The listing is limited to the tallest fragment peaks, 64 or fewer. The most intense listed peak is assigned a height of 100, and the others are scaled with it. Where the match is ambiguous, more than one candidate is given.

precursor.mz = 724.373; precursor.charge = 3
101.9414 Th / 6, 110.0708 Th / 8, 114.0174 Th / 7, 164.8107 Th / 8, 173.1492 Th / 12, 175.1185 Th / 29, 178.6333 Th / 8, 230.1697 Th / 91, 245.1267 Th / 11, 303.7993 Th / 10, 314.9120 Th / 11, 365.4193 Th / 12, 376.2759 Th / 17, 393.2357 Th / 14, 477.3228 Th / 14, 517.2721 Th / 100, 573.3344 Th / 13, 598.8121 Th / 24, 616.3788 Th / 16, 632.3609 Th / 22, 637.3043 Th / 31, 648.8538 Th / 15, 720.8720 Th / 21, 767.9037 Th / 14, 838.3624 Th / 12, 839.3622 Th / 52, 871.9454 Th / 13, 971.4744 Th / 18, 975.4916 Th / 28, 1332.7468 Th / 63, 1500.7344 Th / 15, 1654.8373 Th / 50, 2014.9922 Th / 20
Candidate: (tmt)-YEDSDK(tmt)PFVDSPASR
Conf.: 0.99
PTMs: a TMT 6/10/11-plex tag on the N-terminus and a TMT 6/10/11-plex tag on K6
Intensity explained: 67%
Observed mass: 2170.097 Da
Order not fixed by the main ion series: E2-D3, S4-D5, P7-F8, V9-D10, S11-S14
Marked peaks:
517.2721	y5
230.1697	whole tag
1332.7468	y10
839.3622	b5
1654.8373	b10
637.3043	b3
175.1185	y1
975.4916	y9
598.8121	b6 2+
720.8720	b8 2+
767.9037	y12 2+
393.2357	b1
245.1267	y2-NH3

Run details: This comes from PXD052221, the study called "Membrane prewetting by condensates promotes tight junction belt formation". The sample is from Canis lupus familiaris. Experimental condition: strain: MDCK-II. Digestion was done with trypsin. The peptides were measured on Orbitrap Fusion Lumos.